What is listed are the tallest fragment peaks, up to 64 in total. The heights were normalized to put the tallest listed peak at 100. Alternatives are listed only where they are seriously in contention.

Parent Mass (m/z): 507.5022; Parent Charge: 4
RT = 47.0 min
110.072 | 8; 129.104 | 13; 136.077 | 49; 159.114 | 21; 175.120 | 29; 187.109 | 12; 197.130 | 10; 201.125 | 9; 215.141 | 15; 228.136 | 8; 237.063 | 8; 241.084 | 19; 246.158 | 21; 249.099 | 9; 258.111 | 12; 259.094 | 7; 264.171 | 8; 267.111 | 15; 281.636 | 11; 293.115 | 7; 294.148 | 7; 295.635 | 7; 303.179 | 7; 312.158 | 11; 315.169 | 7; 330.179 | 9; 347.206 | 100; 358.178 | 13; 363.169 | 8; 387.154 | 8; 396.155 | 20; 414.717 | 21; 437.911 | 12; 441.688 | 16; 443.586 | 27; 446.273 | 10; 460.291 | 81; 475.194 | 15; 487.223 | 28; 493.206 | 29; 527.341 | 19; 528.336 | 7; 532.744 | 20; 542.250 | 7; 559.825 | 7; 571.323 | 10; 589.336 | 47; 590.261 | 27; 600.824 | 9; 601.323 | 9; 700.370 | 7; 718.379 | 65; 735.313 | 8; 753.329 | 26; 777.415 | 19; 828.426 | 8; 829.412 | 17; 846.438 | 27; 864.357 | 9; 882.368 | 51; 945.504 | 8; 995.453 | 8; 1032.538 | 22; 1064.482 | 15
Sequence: EHEPPYEISVQEEITAR - 99%
Mods: none
Theoretical neutral mass: 2025.9643 Da
Precursor mass error: +7.6 ppm
Share of listed intensity explained: 83%
From protein: 4'-phosphopantetheine phosphatase (PANK4, Q9NVE7)
Taxon: Homo sapiens
Observed mass: 2025.980 Da
Stretches of unproven order: E1-H2
Identified fragments: y1 (175.12) | y2 (246.16) | y3 (347.21) | y4 (460.29) | y5 (589.34) | y6 (718.38) | y7 (846.44) | y8 (945.50) | y9 (1032.54) | b2 (267.11) | b3 (396.16) | b4 (493.21) | b5 (590.26) | b5 2+ (295.64) | b6 (753.33) | b7 (882.37) | b7 2+ (441.69) | b8 (995.45) | y3-NH3 (330.18) | y5-H2O (571.32) | y6-H2O (700.37) | y7-H2O (828.43) | y7-NH3 (829.41) | y7-H2O 2+ (414.72) | b2-H2O (249.10) | b4-H2O (475.19) | b6-H2O (735.31) | b7-H2O (864.36) | b9-H2O (1064.48) | b9-H2O 2+ (532.74) | int SV-CO (159.11) | int SV (187.11) | int IT-H2O (197.13) | int IS (201.13) | int IT (215.14) | int VQ (228.14) | int EE-H2O (241.08) | int QE (258.11) | int EE (259.09) | int YE (293.12) | int SVQ (315.17) | int PPY (358.18) | int QEE (387.15) | int EPPY (487.22) | imm(H) (110.07) | imm(Y) (136.08)

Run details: Source organism: Homo sapiens. Enzyme: trypsin. The peptide ions were fragmented by HCD.